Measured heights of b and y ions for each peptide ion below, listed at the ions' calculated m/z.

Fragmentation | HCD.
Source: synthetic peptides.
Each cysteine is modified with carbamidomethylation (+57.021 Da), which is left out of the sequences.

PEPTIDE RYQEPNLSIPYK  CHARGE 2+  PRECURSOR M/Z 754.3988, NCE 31
147.113 14 y1
310.176 16 y2
394.688 2 b6 2+
407.229 100 y3
448.230 2 b3
451.230 4 b7 2+
494.746 4 b8 2+
520.313 4 y4
577.273 11 b4
607.345 2 y5
788.369 8 b6
901.453 4 b7
931.525 2 y8
988.485 18 b8
1101.569 52 b9
1361.685 3 b11

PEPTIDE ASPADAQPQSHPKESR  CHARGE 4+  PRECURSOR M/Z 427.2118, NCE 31
159.076 19 b2
175.119 1 y1
256.129 3 b3
262.151 16 y2
308.674 12 y5 2+
327.166 6 b4
355.853 21 y9 3+
377.204 3 y6 2+
391.194 5 y3
420.720 11 y7 2+
422.218 4 y11 3+
442.193 6 b5
484.749 9 y8 2+
511.243 1 b15 3+
513.230 7 b6
516.590 9 y14 3+
519.289 2 y4
533.275 100 y9 2+
616.341 43 y5
632.823 4 y11 2+
690.337 11 y12 2+
725.855 10 y13 2+
753.400 6 y6
840.432 15 y7
968.491 1 y8
1065.544 8 y9

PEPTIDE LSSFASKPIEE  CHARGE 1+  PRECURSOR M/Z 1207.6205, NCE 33
201.123 26 b2
277.103 17 y2
288.155 19 b3
435.224 10 b4
487.240 100 y4
506.261 31 b5
593.293 17 b6
615.335 45 y5
702.367 23 y6
721.388 22 b7
773.404 9 y7
818.441 20 b8
931.525 12 b9
1060.567 19 b10

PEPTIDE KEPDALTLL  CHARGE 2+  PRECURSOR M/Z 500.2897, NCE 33
132.102 81 y1
245.186 61 y2
258.145 14 b2
327.676 3 b6 2+
346.234 3 y3
355.198 8 b3
378.200 12 b7 2+
470.225 8 b4
541.262 66 b5
654.346 57 b6
742.435 1 y7
755.393 100 b7
868.477 28 b8

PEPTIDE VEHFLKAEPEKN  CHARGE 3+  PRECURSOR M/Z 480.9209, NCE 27
133.061 73 y1
229.118 45 b2
244.129 41 y4 2+
261.156 18 y2
366.177 36 b3
377.716 14 b6 2+
408.217 18 y7 2+
413.235 14 b7 2+
477.756 36 b8 2+
487.251 95 y4
513.246 23 b4
538.293 45 y9 2+
590.803 14 b10 2+
606.822 100 y10 2+
626.330 23 b5
654.851 27 b11 2+
671.344 36 y11 2+
815.426 18 y7

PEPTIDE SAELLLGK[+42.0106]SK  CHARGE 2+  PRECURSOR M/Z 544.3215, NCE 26
147.113 2 y1
159.076 35 b2
234.145 10 y2
288.119 55 b3
344.224 3 y6 2+
400.766 2 y7 2+
401.203 40 b4
404.250 9 y3
461.272 99 y4
465.287 5 y8 2+
500.806 1 y9 2+
514.287 30 b5
574.356 100 y5
627.371 10 b6
684.393 1 b7
687.440 74 y6
800.524 40 y7
854.498 1 b8
929.567 25 y8

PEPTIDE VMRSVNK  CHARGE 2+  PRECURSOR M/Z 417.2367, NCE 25
147.113 78 y1
231.116 11 b2
261.156 26 y2
344.184 4 b6 2+
367.703 10 y6 2+
387.217 5 b3
474.249 10 b4
573.318 49 b5
687.361 100 b6
734.398 24 y6

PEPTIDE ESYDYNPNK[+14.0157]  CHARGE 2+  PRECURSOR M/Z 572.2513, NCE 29
161.128 5 y1
217.082 12 b2
275.171 5 y2
372.224 100 y3
464.214 8 y7 2+
486.267 58 y4
495.172 1 b4
649.330 66 y5
764.357 78 y6
927.421 35 y7
1014.453 9 y8

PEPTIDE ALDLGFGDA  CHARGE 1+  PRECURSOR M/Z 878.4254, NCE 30
185.128 18 b2
205.082 7 y2
262.103 13 y3
300.155 100 b3
409.172 17 y4
413.239 6 b4
466.193 17 y5
470.261 22 b5
579.277 13 y6
617.329 10 b6
674.351 4 b7
694.304 3 y7

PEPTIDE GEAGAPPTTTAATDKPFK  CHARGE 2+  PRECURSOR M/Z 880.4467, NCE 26
187.071 2 b2
258.108 4 b3
315.130 2 b4
386.167 9 b5
391.234 4 y3
483.220 2 b6
519.329 3 y4
687.867 100 y13 2+
723.385 2 y14 2+
751.896 3 y15 2+
787.415 6 y16 2+
978.525 1 y9
1277.674 4 y12
1374.726 20 y13

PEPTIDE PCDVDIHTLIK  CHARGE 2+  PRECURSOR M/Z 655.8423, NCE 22
147.113 32 y1
258.091 82 b2
260.197 33 y2
373.118 45 b3
472.186 28 b4
474.329 14 y4
526.247 55 b9 2+
582.790 78 b10 2+
587.213 38 b5
607.316 98 y10 2+
611.388 34 y5
724.472 31 y6
837.356 10 b7
839.499 40 y7
938.567 16 y8
1051.488 35 b9
1053.594 100 y9
1164.572 47 b10
1213.625 40 y10

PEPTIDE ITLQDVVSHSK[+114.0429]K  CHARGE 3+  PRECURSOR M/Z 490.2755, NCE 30
147.113 7 y1
215.139 44 b2
307.174 2 y4 2+
350.690 6 y5 2+
389.251 6 y2
400.225 6 y6 2+
449.759 7 y7 2+
476.283 16 y3
507.272 25 y8 2+
571.309 55 b5
613.342 15 y4
627.844 100 y10 2+
670.377 6 b6
678.367 94 y11 2+
700.374 39 y5
799.442 35 y6
898.510 13 y7
1013.537 34 y8
1141.596 8 y9

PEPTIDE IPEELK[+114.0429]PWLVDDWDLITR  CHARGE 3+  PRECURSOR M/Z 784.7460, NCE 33
175.119 11 y1
211.144 12 b2
340.187 5 b3
389.251 8 y3
469.229 12 b4
502.335 19 y4
554.295 32 b8 2+
610.837 12 b9 2+
617.362 25 y5
764.893 7 y12 2+
803.441 30 y6
824.451 20 b6
885.962 5 y13 2+
918.468 34 y7
1033.495 100 y8
1107.583 15 b8
1132.563 85 y9
1220.667 5 b9
1245.647 27 y10
1528.779 16 y12

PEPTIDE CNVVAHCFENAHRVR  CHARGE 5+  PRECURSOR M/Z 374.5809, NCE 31
175.119 90 y1
189.787 2 y4 3+
213.466 5 y5 3+
274.187 17 y2
275.081 71 b2
284.177 35 y4 2+
319.696 47 y5 2+
374.149 42 b3
376.717 83 y6 2+
421.176 8 b7 2+
441.239 21 y7 2+
442.548 57 y10 3+
466.227 8 y11 3+
473.218 4 b4
499.249 12 y12 3+
514.773 27 y8 2+
594.788 100 y9 2+
663.318 17 y10 2+
681.314 4 b6